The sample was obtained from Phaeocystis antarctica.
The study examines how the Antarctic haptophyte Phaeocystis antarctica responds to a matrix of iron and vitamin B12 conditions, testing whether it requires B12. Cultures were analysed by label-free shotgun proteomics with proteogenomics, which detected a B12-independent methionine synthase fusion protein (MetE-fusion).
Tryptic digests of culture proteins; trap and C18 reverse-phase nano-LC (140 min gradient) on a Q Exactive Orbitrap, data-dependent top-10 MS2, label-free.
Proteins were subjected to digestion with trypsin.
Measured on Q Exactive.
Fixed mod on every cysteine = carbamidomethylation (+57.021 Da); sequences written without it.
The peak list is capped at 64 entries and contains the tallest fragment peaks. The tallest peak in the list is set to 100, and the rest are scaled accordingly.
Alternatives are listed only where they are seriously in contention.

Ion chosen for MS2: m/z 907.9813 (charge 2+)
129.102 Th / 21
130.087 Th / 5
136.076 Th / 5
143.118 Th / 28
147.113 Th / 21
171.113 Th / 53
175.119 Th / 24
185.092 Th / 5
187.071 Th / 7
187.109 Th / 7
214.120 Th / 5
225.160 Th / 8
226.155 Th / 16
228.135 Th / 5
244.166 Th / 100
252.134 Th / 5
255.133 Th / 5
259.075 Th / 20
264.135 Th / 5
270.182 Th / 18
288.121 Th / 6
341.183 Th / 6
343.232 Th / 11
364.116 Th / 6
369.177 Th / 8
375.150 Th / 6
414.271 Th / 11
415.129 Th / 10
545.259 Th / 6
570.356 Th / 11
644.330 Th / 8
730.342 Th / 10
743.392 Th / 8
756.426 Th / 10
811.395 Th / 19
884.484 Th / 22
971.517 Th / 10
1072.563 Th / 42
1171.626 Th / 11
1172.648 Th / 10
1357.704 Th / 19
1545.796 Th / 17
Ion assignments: 147.113: y1 | 244.166: y2 | 343.232: y3 | 414.271: y4 | 570.356: y6 | 756.426: y8 | 884.484: y10 | 971.517: y11 | 1072.563: y12 | 1171.626: y13 | 1357.704: y15 | 171.113: b2 | 270.182: b3 | 644.330: b7 | 743.392: b8 | 129.102: y1-H2O | 130.087: y1-NH3 | 226.155: y2-H2O | 143.118: a2 | 187.071: int GE | 187.109: int VS | 228.135: int GVA | 288.121: int TGE | 375.150: int STGE
Proposed peptide: AVVSTGEVTSGAGEGVAVPK
Match confidence: very strong
Not ruled out: nothing close
Modifications: none | Calculated monoisotopic mass: 1813.9422 Da | Error: +3.2 ppm | Intensity explained: 72% | Organism: Phaeocystis antarctica | Stretches of unproven order: A1-V2, S4-T5, G6-E7, G11-A12, G13-E14, G15-V16